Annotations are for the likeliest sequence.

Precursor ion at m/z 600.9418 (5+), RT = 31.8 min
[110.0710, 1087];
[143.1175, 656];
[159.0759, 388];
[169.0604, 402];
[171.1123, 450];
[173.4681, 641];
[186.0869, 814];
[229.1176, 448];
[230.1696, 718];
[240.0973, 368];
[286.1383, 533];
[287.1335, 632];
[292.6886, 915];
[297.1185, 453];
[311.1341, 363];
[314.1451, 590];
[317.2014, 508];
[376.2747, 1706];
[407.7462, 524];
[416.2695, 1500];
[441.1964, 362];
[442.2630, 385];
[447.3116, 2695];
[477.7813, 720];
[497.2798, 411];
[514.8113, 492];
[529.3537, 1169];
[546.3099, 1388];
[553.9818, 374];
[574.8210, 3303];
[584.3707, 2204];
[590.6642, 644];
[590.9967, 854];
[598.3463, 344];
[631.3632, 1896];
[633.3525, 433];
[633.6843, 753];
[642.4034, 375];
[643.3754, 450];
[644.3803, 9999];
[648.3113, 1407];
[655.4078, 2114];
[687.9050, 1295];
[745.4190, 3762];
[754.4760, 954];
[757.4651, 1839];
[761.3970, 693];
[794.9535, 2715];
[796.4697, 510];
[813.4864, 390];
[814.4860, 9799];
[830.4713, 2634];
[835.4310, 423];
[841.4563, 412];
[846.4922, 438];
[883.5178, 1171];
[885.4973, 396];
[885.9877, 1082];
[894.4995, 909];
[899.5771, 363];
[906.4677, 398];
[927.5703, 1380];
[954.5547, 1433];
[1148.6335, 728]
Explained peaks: y(1) = 376.27, y(2) = 447.31, y(3) = 584.37, y(3)(2+) = 292.69, y(4) = 655.41, y(5) = 754.48, y(6) = 883.52, y(6)(2+) = 442.26, y(7) = 954.55, y(7)(2+) = 477.78, y(8)(2+) = 546.31, y(9) = 1148.63, y(9)(2+) = 574.82, y(10)(2+) = 631.36, y(11)(2+) = 687.91, y(12)(2+) = 745.42, y(12)(3+) = 497.28, y(13)(2+) = 794.95, y(14)(2+) = 830.47, y(14)(3+) = 553.98, y(15)(2+) = 894.50, b(1) = 317.20, b(2) = 416.27, b(3) = 529.35, b(4) = 644.38, b(5) = 757.47, b(6) = 814.49, b(7) = 927.57, y(15)-H2O(2+) = 885.50, y(15)-NH3(2+) = 885.99, b(6)-H2O = 796.47, a(7) = 899.58, internal LG-CO = 143.12, internal TG = 159.08, internal LG = 171.11, internal GQ = 186.09, internal LD = 229.12, internal DLG = 286.14, internal TGQ = 287.13, internal GQQ = 314.15, imm(H) = 110.07, intact tag = 230.17
Match: (+229.16)-SVLDLGLTGQQAVDLLGHAEVAHAK(+229.16)
Conf.: high, 99%
Bonds covered: 22 of 24; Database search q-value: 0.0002; Protein match: UDP-glucose-glycoprotein glucosyltransferase-like protein (CTHT_0048990, G0SB58); Residues: 383-407; Protein's organism: Chaetomium thermophilum; Order not shown by the fragments: T8-Q10

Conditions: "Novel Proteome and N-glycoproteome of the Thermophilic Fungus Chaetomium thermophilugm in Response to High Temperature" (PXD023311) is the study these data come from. Material from Thermochaetoides thermophila was analysed. Recorded for this sample: strain: CGMCC 3.17990; material: mycelium; medium: CCM medium; time: 3 days growth; temperature: 30, 50 and 55 °C mixed in one TMT set; fraction: 9. The digestion used trypsin. The peptide ions were fragmented by HCD; the mass spectrometer was Q Exactive Plus.